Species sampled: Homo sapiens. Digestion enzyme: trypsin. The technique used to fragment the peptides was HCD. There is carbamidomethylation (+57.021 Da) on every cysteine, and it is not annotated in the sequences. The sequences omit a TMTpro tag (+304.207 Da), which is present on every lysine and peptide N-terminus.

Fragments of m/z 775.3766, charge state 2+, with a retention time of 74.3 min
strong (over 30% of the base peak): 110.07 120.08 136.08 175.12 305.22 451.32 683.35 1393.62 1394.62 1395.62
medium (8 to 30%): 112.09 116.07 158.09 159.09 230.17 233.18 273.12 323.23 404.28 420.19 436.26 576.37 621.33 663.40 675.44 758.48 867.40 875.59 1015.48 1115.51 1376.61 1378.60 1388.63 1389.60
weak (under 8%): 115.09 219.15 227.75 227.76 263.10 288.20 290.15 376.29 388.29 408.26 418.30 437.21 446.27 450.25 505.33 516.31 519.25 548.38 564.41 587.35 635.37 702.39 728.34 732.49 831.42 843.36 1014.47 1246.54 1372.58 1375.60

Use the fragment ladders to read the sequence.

With m/z 775.3766 and charge 2+, the precursor has a neutral mass of 1548.739 Da.

Here is the y series, read from the C-terminus and starting from water plus a proton (19.018):
y1 175.12: +156.10 = R
y2 290.15: +115.03 = D
y3 437.21: +147.06 = F
y5 683.35: +246.14 = maybe F + V; order not shown
Interval from the last y ion to the full peptide (MH+): 866.40 = an unresolved gap

Here is the b series, read from the N-terminus and starting from a proton (1.007):
b1 436.26: +435.25 = M with the terminal +304.21
b3 621.33: +185.07 = maybe A + N, or G + Q; order not shown
b5 867.40: +246.07 = maybe D + M; order not shown
b6 1014.47: +147.07 = F

The complement of y 437.21 lies 99.07 from b 1014.47: V

Putting the steps together: M[185.07 Da][246.07 Da]FVFDR. This is not a full sequence.

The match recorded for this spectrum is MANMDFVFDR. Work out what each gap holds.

185.07: AN, 185.080 by calculation
246.07: MD, 246.067 by calculation
Calculated mass 1548.739 Da; observed 1548.739 Da.

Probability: 99%
Assignments: {"112.09": "imm(R-17)", "120.08": "imm(F)", "158.09": "y1-17", "175.12": "y1", "273.12": "y2-17", "290.15": "y2", "305.22": "whole tag", "408.26": "a1", "420.19": "y3-17", "436.26": "b1", "437.21": "y3", "519.25": "y4-17", "621.33": "b3", "683.35": "y5", "867.40": "b5", "1014.47": "b6"}